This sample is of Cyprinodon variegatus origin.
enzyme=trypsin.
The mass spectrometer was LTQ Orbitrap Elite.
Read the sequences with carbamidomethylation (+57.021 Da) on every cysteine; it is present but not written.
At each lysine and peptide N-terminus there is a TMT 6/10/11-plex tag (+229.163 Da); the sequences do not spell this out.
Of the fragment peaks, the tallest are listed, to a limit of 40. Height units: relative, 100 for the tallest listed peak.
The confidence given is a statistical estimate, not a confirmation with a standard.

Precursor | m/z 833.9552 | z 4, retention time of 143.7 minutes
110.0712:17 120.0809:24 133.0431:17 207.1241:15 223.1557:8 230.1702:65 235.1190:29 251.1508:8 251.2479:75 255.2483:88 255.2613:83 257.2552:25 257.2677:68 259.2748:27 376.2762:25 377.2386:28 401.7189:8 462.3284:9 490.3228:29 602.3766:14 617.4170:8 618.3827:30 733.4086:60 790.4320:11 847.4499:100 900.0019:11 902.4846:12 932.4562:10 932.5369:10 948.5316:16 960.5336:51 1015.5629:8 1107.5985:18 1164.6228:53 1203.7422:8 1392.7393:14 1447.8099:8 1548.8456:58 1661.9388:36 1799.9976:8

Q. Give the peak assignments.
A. 376.2762 y1 +K; 617.4170 y3 +QL; 1203.7422 y6 +NKD; 602.3766 y6^2; 1447.8099 y8 +ED; 1548.8456 y9 +T; 1661.9388 y10 +L; 900.0019 y11^2 +H; 948.5316 y12^2 +P; 377.2386 b1 +F; 490.3228 b2 +I; 618.3827 b3 +Q; 733.4086 b4 +D; 847.4499 b5 +N; 960.5336 b6 +I; 1107.5985 b7 +F; 1164.6228 b8 +G; 462.3284 a2; 932.5369 a6; 207.1241 internal PH-28; 223.1557 internal HL-28; 235.1190 internal PH; 251.1508 internal HL; 110.0712 H immonium; 120.0809 F immonium; 133.0431 C(cam) immonium; 230.1702 tag ion

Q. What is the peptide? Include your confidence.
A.
- FIQDNIFGICPHLTEDNKDQLK, 99%

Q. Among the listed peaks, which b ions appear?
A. b1, b2, b3, b4, b5, b6, b7 and b8.

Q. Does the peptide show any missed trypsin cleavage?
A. The count is 1, after K18.